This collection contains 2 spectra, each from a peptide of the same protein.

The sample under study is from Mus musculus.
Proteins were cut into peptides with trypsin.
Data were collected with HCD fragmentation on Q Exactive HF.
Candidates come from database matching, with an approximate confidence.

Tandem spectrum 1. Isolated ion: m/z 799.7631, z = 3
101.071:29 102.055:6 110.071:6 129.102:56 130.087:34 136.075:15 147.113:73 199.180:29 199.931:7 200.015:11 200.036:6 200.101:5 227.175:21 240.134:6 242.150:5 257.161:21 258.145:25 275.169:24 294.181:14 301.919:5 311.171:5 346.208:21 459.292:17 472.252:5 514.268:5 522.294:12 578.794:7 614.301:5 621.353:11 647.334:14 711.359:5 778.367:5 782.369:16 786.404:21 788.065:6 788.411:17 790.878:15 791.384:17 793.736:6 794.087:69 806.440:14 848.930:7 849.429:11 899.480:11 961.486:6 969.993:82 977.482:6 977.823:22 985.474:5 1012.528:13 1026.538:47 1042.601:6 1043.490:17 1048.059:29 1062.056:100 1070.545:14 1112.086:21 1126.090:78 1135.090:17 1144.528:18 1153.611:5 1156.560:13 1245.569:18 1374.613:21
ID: LQRMQELQEAQNARIEIAQK, probability 99%
Annotation:
Imm-Q 101.071
Imm-E 102.055
y1-H2O 129.102
y1-NH3 130.087
y1 147.113
b2 242.150
y2-H2O 257.161
y2-NH3 258.145
y2 275.169
y3 346.208
y4 459.292
b8^2 514.268
b9^2 578.794
y11^2 621.353
b6 786.404
p-NH3^3 794.087
y14^2 806.440
b14^2 848.930
b14^2+i 849.429
b7 899.480
b16-NH3^2 961.486
b16^2 969.993
b17^2 1026.538
y9 1042.601
b18^2 1062.056
b19^2 1126.090

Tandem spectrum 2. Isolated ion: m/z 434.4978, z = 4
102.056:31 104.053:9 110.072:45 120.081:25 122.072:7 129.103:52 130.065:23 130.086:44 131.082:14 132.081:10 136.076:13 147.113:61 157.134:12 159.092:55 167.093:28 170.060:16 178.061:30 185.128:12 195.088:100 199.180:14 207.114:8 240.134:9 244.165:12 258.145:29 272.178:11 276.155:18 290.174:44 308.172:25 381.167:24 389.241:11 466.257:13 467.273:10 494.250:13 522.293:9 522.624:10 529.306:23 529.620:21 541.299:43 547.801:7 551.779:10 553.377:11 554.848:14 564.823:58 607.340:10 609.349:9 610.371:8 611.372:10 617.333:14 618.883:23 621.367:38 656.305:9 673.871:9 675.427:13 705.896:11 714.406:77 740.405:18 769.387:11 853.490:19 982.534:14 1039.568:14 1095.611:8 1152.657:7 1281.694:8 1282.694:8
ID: LGHWLAVRIGNELEK, probability 99%
Annotation:
Imm-E 102.056
Imm-H 110.072
y1-H2O 129.103
y1-NH3 130.086
y1 147.113
LA-CO internal 157.134
Imm-W 159.092
GH-CO internal 167.093
LA internal 185.128
GH internal 195.088
y2-H2O 258.145
y2 276.155
b3 308.172
GHW internal 381.167
y3 389.241
a4 466.257
b8^2 467.273
b4 494.250
y13^3 522.293
y13^3+i 522.624
y9^2 529.306
y14^3 541.299
y10^2 564.823
b5 607.340
b11^2 609.349
y11^2 621.367
b12^2 673.871
y12-NH3^2 705.896
y12^2 714.406

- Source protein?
  Tight junction protein 2 (Tjp2, Q9Z0U1).

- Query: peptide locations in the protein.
  LGHWLAVRIGNELEK (622-636), LQRMQELQEAQNARIEIAQK (1071-1090).

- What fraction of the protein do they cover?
  35 of its 1167 residues (3%).